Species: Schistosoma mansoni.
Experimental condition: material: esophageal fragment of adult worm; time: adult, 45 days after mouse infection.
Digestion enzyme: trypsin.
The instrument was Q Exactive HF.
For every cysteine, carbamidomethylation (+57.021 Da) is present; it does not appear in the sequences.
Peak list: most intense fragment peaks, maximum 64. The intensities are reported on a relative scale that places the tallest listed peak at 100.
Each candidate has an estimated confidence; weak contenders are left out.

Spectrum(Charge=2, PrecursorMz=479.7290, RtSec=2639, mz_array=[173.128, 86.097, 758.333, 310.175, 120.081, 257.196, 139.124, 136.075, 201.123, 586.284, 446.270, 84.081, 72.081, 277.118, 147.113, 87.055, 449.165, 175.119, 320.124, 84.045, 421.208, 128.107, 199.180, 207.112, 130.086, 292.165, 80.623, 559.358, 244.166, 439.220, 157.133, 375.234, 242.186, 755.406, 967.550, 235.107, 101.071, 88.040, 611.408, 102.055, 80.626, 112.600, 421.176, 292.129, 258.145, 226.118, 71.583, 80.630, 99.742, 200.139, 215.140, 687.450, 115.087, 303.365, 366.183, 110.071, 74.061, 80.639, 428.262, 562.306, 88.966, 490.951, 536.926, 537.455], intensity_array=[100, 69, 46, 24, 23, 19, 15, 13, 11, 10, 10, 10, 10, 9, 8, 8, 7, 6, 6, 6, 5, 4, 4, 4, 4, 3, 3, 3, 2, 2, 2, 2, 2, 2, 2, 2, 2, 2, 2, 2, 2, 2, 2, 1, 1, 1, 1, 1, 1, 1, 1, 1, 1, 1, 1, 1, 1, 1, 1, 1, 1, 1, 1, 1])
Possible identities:
1) SLGDFEYK	almost certain
Calculated monoisotopic mass: 957.4444 Da
Precursor error: -1.0 ppm
Matched intensity: 73%
Backbone bonds with an ion: 6 of 7
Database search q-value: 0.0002
Explained peaks: a2 (173.128), imm L/I (86.097), y6 (758.333), y2 (310.175), imm F (120.081), imm Y (136.075), b2 (201.123), y4 (586.284), imm K-NH3 (84.081), int FE (277.118), y1 (147.113), int GDFE (449.165), int GDF (320.124), imm E-H2O (84.045), y3-H2O (421.208), y1-NH3 (130.086), y2-H2O (292.165), y3 (439.220), imm D (88.040), imm E (102.055), b3 (258.145)